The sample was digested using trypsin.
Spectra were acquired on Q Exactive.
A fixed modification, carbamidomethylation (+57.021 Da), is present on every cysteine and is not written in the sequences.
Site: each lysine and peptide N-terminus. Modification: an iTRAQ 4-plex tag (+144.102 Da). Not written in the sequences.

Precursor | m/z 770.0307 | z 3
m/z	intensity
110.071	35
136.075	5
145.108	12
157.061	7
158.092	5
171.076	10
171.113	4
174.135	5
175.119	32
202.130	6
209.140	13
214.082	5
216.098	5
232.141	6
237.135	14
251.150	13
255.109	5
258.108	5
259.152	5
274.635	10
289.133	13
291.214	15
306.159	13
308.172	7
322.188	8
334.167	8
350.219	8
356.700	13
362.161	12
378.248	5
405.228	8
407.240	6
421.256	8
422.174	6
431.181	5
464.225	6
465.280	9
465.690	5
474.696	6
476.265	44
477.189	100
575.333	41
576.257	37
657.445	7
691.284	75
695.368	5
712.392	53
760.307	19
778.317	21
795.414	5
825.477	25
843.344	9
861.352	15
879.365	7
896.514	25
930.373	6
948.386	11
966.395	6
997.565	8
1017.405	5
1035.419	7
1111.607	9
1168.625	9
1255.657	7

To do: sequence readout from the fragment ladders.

The precursor ion at m/z 770.0307 carries charge 3+, so its neutral mass is 2307.070 Da.

y ladder (C-terminus first), start = water + proton (19.018):
y1 175.119: +156.101 = R
y2 306.159: +131.040 = M
y3 405.228: +99.069 = V
y4 476.265: +71.037 = A
y5 575.333: +99.068 = V
y6 712.392: +137.059 = H
y7 825.477: +113.085 = L/I
y8 896.514: +71.037 = A
y9 997.565: +101.051 = T
y10 1111.607: +114.042 = N
y11 1168.625: +57.018 = G
y12 1255.657: +87.032 = S
Delta mass, final y ion to intact peptide (MH+): 1052.42 = a gap, not read here

For the b series, read from the N-terminus and start from a proton (1.007):
b1 202.130: +201.123 = G with the terminal +144.10
b2 362.161: +160.031 = C(+57.02)
b3 477.189: +115.028 = D
b4 576.257: +99.068 = V
b5 691.284: +115.027 = D
b6 778.317: +87.033 = S
b7 879.365: +101.048 = T
b8 966.395: +87.030 = S

Across the two ladders, b 966.395 to the complement of y 1255.657: 87.03 = S

The assignment is GCDVDSTSSSGNTALHVAVMR, and calculation gives its mass as 2307.071 Da. The masses do not tell L from I, so that choice is not read from the ladders.

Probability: 0.99
Peak assignments:
  110.071 immonium H
  145.108 whole tag
  158.092 y1-NH3
  171.113 int VA
  174.135 a1
  175.119 y1
  202.130 b1
  209.140 int HV-CO
  216.098 int NT
  237.135 int HV
  251.150 int LH
  289.133 y2-NH3
  306.159 y2
  308.172 int HVA
  322.188 int ALH
  334.167 a2
  350.219 int LHV
  356.700 y6++
  362.161 b2
  405.228 y3
  407.240 int HVAV
  421.256 int ALHV
  476.265 y4
  477.189 b3
  575.333 y5
  576.257 b4
  691.284 b5
  695.368 y6-NH3
  712.392 y6
  760.307 b6-H2O
  778.317 b6
  825.477 y7
  861.352 b7-H2O
  879.365 b7
  896.514 y8
  948.386 b8-H2O
  966.395 b8
  997.565 y9
  1035.419 b9-H2O
  1111.607 y10
  1168.625 y11
  1255.657 y12